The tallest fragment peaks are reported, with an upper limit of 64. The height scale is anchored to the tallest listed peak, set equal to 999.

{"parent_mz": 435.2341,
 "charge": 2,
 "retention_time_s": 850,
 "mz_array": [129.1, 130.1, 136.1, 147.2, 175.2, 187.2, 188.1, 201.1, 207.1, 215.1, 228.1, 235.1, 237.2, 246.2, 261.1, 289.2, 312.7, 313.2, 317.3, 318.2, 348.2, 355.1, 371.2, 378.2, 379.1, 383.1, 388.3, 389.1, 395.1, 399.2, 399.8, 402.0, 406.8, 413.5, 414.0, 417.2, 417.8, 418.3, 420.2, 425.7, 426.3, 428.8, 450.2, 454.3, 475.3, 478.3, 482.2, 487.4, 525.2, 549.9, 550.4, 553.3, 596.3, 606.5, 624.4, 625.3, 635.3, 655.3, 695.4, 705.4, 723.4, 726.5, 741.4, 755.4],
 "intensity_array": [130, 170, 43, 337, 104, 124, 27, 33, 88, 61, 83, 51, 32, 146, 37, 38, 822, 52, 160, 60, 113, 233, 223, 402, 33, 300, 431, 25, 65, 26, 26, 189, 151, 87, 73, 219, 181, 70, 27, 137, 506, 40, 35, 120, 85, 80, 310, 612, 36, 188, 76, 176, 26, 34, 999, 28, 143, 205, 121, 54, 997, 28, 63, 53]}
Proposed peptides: {"GGMHVAAVK": "99%"}
Modified residues: none
Formula: C37H64N12O10S
Precursor error: -6.0 ppm
Explained intensity: 71%
Cleavages seen: 7 of 8
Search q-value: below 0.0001
Source protein: Uncharacterized protein (AB1Y20_020733, A0AB34JW33)
Residues: 291-299
Organism: Prymnesium parvum
Residues the ladder does not order: A7-V8
Identified fragments:
  129.1 y1-H2O
  130.1 y1-NH3
  147.2 y1
  228.1 b3-H2O
  246.2 y2 or b3
  312.7 y6 2+ or b7 2+
  317.3 y3
  355.1 a4
  371.2 y4-NH3
  378.2 y7 2+
  383.1 b4
  388.3 y4
  389.1 y4 M+1
  406.8 y8 2+
  426.3 prec-H2O 2+
  482.2 b5
  487.4 y5
  525.2 a6
  553.3 b6
  596.3 a7
  624.4 y6
  625.3 y6 M+1
  695.4 a8
  705.4 b8-H2O
  723.4 b8
  755.4 y7

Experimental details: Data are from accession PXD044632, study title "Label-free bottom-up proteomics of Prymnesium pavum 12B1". Species of origin: Prymnesium parvum. The sample: strain: 12B1; material: lyophilized cell pellet; extract: tryptic peptides (urea/SDS lysate). Digested with trypsin. Spectra were acquired by CID fragmentation; the instrument was Orbitrap Fusion. Low-resolution MS/MS; allow 0.5 m/z on fragment masses.